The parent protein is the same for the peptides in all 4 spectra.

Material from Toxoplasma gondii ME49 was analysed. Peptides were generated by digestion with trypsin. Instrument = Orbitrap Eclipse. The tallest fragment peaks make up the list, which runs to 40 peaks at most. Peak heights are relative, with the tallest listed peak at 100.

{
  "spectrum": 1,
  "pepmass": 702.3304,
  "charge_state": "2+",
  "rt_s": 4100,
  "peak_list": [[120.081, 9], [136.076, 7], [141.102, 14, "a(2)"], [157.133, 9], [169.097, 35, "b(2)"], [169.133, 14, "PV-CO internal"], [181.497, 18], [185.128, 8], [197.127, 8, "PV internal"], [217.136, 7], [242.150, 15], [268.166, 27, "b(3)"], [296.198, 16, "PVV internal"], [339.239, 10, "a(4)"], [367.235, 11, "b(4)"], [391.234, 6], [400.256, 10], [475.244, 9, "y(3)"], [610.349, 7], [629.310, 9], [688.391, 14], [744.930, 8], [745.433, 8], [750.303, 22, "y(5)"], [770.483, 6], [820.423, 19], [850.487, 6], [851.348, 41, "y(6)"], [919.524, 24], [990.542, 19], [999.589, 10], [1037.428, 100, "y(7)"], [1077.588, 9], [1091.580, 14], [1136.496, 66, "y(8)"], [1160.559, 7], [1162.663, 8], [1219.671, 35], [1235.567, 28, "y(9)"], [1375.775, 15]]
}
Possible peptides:
- APVVWTC[Carbamidomethyl]DWNR | 99%
Probable co-eluting peptide: ALGATAVDVNTPFK (2+, m/z 702.38): 185.128 b(2), 242.150 b(3), 391.234 y(3), 820.423 y(7), 1091.580 y(10)

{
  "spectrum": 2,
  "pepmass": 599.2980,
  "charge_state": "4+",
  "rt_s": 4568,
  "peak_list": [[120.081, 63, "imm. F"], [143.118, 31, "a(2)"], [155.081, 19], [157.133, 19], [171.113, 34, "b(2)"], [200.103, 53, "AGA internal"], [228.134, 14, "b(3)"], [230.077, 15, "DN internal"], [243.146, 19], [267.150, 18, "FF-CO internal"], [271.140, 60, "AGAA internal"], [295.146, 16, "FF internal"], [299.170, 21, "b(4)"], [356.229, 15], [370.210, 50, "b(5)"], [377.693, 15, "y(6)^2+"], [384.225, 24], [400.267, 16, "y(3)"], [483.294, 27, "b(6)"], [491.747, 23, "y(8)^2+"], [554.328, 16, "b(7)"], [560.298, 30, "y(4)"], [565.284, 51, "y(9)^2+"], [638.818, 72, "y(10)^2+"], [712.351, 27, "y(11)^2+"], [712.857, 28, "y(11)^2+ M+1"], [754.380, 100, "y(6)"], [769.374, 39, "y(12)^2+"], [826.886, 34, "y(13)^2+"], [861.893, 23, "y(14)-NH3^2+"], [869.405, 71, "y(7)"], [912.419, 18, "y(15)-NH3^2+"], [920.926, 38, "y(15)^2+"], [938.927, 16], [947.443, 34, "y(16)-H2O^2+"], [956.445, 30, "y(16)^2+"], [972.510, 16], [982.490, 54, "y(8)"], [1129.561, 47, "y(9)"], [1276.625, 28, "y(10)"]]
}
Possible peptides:
- VAGAAIATSDNFFFLDGHC[Carbamidomethyl]RPK | 99%

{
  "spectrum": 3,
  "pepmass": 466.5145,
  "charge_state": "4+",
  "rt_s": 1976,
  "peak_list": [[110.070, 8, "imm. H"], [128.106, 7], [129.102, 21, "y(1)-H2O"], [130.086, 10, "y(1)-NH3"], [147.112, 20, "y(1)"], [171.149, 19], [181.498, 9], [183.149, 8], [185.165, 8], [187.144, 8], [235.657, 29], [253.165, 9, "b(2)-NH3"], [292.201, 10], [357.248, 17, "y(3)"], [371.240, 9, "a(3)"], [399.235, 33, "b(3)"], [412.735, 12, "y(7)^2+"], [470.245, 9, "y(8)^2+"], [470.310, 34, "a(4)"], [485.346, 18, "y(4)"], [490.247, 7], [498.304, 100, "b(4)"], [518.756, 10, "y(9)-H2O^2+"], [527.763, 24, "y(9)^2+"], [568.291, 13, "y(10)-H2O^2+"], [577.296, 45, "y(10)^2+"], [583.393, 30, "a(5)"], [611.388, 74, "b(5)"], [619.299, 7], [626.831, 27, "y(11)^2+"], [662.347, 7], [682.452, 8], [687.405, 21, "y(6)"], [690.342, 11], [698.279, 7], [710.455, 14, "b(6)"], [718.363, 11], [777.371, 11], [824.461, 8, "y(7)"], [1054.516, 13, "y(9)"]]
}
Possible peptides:
- IREVIVVDDHSDKPIK | 99%

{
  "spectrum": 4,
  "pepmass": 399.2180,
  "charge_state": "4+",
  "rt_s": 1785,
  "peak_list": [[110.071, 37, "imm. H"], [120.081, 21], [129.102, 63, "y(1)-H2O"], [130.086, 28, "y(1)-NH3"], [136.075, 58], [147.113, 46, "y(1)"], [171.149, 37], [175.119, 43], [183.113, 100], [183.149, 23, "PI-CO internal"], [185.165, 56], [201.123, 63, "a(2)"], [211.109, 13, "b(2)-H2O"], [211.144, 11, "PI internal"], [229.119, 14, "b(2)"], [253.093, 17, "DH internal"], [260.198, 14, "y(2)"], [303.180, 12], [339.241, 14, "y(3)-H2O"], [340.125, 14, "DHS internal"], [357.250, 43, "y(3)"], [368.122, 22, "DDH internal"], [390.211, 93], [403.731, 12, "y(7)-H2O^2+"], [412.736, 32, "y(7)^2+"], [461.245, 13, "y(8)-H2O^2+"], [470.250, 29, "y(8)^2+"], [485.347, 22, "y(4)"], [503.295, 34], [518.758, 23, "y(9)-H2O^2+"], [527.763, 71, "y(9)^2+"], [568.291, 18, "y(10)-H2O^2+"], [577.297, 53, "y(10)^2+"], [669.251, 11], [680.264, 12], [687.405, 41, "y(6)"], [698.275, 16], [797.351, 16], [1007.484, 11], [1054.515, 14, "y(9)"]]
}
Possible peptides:
- EVIVVDDHSDKPIK | 99%

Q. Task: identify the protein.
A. Polypeptide n-acetylgalactosaminyltransferase 12, putative (TGME49_258770, A0A125YYQ7).

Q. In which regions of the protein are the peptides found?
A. IREVIVVDDHSDKPIK (183-198), EVIVVDDHSDKPIK (185-198), VAGAAIATSDNFFFLDGHCRPK (229-250), APVVWTCDWNR (521-531).

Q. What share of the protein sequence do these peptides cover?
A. Coverage = 49/692 residues = 7%.